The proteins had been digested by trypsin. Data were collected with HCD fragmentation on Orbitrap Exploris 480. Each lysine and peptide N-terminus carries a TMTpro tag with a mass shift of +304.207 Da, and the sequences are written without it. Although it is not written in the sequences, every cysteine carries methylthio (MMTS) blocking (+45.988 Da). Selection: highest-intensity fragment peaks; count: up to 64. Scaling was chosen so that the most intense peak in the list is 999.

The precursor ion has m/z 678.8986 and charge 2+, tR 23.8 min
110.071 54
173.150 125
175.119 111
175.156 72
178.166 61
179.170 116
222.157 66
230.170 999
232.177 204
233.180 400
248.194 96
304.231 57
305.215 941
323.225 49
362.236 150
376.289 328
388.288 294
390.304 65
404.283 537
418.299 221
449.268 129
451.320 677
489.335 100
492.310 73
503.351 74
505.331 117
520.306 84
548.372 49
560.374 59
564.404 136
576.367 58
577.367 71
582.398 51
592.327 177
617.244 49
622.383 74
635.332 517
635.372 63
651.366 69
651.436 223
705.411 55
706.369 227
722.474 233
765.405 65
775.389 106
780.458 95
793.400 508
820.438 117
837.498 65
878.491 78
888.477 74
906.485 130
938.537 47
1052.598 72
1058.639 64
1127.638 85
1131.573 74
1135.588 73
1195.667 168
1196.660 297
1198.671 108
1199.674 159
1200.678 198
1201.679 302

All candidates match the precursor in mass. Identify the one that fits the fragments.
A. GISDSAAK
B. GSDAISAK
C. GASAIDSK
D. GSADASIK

Choice D (GSADASIK). b and y ions matched in the spectrum: 3 for A, 6 for B, 5 for C and 12 for D.

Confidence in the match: 0.99
Fragment assignments:
305.215,tag ion
362.236,b1
449.268,b2
451.320,y1
492.310,a3
520.306,b3
564.404,y2
635.332,b4
651.436,y3
706.369,b5
722.474,y4
765.405,a6
775.389,b6-18
793.400,b6
837.498,y5
878.491,a7
888.477,b7-18
906.485,b7